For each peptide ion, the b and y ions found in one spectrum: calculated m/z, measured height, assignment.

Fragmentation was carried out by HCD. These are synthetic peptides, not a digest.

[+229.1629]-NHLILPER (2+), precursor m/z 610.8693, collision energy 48
175.1190 78 y1
304.1616 3 y2
344.2131 51 b1
401.2143 26 y3
481.2720 100 b2
514.2984 10 y4
594.3561 44 b3
627.3824 11 y5
707.4402 10 b4
740.4665 9 y6
877.5254 5 y7

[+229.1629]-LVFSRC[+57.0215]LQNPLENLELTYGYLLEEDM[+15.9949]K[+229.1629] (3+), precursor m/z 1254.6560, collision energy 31
343.2543 15 b1
376.2757 15 y1
442.3227 12 b2
523.3112 35 y2
589.3911 4 b3
617.3524 8 b8 2+
638.3381 15 y3
674.3738 23 b9 2+
722.9003 4 b10 2+
767.3807 23 y4
779.4423 19 b11 2+
843.9636 35 b12 2+
896.4233 38 y5
900.9850 46 b13 2+
957.5271 46 b14 2+
1009.5073 38 y6
1022.0483 100 b15 2+
1078.5905 69 b16 2+
1105.6389 8 b7
1122.5914 31 y7
1129.1143 54 b17 2+
1210.6459 19 b18 2+
1239.1566 31 b19 2+
1285.6547 12 y8
1320.6884 27 b20 2+
1342.6761 42 y9
1347.7405 19 b9
1377.2303 15 b21 2+
1433.7723 8 b22 2+
1505.7395 12 y10
1543.7725 8 y23 2+
1606.7872 15 y11
1620.3284 4 b25 2+
1686.9199 4 b12
1719.8712 4 y12
1848.9138 4 y13

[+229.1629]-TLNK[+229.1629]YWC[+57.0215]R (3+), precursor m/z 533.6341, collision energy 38
175.1190 79 y1
331.2179 29 b1
335.1496 13 y2
444.3019 36 b2
458.3050 88 b4 2+
521.2289 10 y3
539.8367 100 b5 2+
558.3448 10 b3
578.3002 11 y6 2+
632.8763 27 b6 2+
634.8422 21 y7 2+
684.2922 9 y4
712.8917 26 b7 2+
1155.5930 1 y6

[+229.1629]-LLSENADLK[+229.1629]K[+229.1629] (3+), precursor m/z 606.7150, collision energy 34
343.2543 20 b1
367.2704 4 y2 2+
376.2757 10 y1
423.8125 100 y3 2+
456.3383 12 b2
481.3260 6 y4 2+
516.8445 4 y5 2+
543.3704 4 b3
573.8660 12 y6 2+
638.3873 4 y7 2+
672.4130 6 b4
681.9033 18 y8 2+
721.9346 6 b9 2+
733.5336 2 y2
738.4453 24 y9 2+
786.4559 4 b5
972.5200 18 b7

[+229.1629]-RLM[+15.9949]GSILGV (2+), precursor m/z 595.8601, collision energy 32
118.0863 10 y1
175.1077 35 y2
288.1918 17 y3
352.2097 2 b4 2+
386.2713 4 b1
395.7258 15 b5 2+
452.2678 53 b6 2+
499.3554 2 b2
508.8098 100 b7 2+
537.3206 49 b8 2+
790.4443 4 b5
903.5283 19 b6
1016.6124 10 b7
1073.6339 4 b8

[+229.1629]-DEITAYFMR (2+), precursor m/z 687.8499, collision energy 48
175.1190 89 y1
306.1594 13 y2
345.1971 71 b1
453.2278 8 y3
474.2397 100 b2
587.3238 46 b3
616.2912 6 y4
687.3283 7 y5
688.3715 61 b4
759.4086 43 b5
788.3760 6 y6
901.4600 6 y7
922.4719 6 b6
1030.5027 10 y8

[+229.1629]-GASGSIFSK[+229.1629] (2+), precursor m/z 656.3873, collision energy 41
287.1917 33 b1
358.2288 34 b2
376.2757 43 y1
445.2608 20 b3
463.3078 53 y2
502.2823 25 b4
589.3143 100 b5
610.3762 63 y3
702.3984 62 b6
723.4603 21 y4
810.4922 10 y5
849.4668 40 b7
867.5137 18 y6
936.4988 21 b8
954.5458 38 y7
1025.5829 10 y8

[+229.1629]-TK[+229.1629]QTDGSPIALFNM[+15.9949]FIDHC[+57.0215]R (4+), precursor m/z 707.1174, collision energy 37
175.1190 6 y1
236.6079 2 y3 2+
294.1214 2 y4 2+
335.1496 8 y2
408.7708 3 b3 2+
424.1976 2 y6 2+
472.2085 29 y3
497.7153 2 y7 2+
516.8081 23 b5 2+
545.3188 7 b6 2+
554.7368 3 y8 2+
587.2355 19 y4
588.8349 74 b7 2+
637.3613 9 b8 2+
693.9033 63 b9 2+
700.3195 17 y5
729.4219 100 b10 2+
785.9639 29 b11 2+
847.3879 14 y6
859.4981 4 b12 2+
916.5195 3 b13 2+
1108.4663 4 y8
1176.6625 3 b7
1255.5347 2 y9

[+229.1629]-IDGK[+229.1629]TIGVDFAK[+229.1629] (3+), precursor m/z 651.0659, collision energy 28
343.2543 10 b1
376.2757 8 y1
436.7839 8 b4 2+
447.3128 9 y2
458.2812 34 b2
487.3078 15 b5 2+
515.3027 2 b3
543.8498 45 b6 2+
572.3605 15 b7 2+
594.3813 43 y3
621.8947 28 b8 2+
679.4082 100 b9 2+
709.4082 13 y4
718.9475 2 y9 2+
747.4583 51 y10 2+
752.9424 10 b10 2+
788.4610 6 b11 2+
804.9717 15 y11 2+
808.4766 3 y5
865.4981 17 y6
1079.6299 2 y8

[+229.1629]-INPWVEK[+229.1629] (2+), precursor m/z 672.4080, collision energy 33
343.2543 79 b1
376.2757 39 y1
395.7367 1 y4 2+
444.2631 7 y5 2+
457.2972 100 b2
501.2845 5 y6 2+
505.3183 38 y2
554.3500 7 b3
604.3867 32 y3
740.4293 14 b4
790.4661 13 y4
839.4977 15 b5
887.5188 69 y5
968.5403 11 b6
1001.5618 45 y6

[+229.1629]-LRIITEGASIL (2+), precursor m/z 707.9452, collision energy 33
132.1019 3 y1
245.1860 10 y2
332.2180 1 y3
413.7892 1 b5 2+
478.3105 12 b6 2+
499.3554 1 b2
506.8213 4 b7 2+
542.3398 20 b8 2+
585.8558 100 b9 2+
642.3979 42 b10 2+
725.5235 2 b4
955.6138 2 b6
1012.6353 2 b7
1083.6724 5 b8
1170.7043 14 b9
1283.7885 2 b10

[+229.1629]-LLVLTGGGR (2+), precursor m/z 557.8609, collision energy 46
175.1190 42 y1
232.1404 5 y2
289.1619 6 y3
343.2543 85 b1
346.1833 18 y4
447.2310 16 y5
456.3383 100 b2
555.4067 73 b3
560.3151 15 y6
659.3835 14 y7
668.4908 16 b4
769.5385 2 b5
772.4676 22 y8
826.5599 2 b6
883.5814 2 b7